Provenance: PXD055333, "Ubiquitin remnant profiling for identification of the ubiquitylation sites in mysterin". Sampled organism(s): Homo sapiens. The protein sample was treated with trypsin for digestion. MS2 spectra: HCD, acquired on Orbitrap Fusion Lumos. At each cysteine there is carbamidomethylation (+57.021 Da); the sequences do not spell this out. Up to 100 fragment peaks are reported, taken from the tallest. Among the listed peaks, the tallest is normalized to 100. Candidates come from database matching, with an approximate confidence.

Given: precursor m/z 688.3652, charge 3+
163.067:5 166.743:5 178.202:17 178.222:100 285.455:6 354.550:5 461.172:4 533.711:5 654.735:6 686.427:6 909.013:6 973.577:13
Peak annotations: 461.172 b4; 686.427 y5; 973.577 y8
ID: (+42.01)-MEASALTSSAVTSVAK(+114.04)VVR
Confidence: about even
Measured neutral mass: 2062.074 Da